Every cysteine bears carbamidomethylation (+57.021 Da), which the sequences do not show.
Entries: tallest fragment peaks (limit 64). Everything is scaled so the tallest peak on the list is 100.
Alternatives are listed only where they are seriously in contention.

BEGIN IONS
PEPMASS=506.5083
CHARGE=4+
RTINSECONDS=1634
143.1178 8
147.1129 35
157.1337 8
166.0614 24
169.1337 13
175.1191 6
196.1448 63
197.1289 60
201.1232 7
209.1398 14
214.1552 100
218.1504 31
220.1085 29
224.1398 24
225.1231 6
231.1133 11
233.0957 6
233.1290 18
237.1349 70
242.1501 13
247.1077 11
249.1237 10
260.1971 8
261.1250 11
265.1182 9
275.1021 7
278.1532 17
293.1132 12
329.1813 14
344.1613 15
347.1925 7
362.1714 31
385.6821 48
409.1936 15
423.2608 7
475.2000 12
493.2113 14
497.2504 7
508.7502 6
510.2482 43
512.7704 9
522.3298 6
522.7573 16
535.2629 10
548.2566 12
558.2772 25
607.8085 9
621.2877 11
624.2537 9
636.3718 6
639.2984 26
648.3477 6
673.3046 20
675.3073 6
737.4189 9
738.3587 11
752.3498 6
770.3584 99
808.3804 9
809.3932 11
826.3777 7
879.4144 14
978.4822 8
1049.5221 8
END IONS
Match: VHPNSVHICAVAVEYEAK
Reliability: near certain
PTMs: only the fixed ones
Chemical formula: C89H139N25O27S
Calculated mass: 2021.9993 Da
Intensity explained: 28%
Bond coverage: 9 of 17
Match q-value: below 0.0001
Species: Mus musculus
Observed mass: 2022.004 Da
Assigned peaks: b(2) 237.1349 | int VHIC 510.2482 | y(1) 147.1129 | y(2) 218.1504 | y(5) 639.2984 | b(10)^2+ 558.2772 | b(9)^2+ 522.7573 | y(3)-18 329.1813 | a(2) 209.1398 | int AVA 242.1501 | y(5)-18 621.2877 | b(5) 535.2629 | b(11)^2+ 607.8085 | y(2)-17 201.1232 | y(3) 347.1925 | int PNSVHI 648.3477

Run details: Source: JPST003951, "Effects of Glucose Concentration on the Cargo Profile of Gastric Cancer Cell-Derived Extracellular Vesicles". The sample originates from Mus musculus. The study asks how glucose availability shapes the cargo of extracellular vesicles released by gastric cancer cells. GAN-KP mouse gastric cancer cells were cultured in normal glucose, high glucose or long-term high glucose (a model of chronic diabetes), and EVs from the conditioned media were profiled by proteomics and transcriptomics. Conditions of this sample: strain: GAN-KP gastric cancer cells; material: extracellular vesicles from conditioned medium. The proteins were cleaved with trypsin. Data acquired on Q Exactive.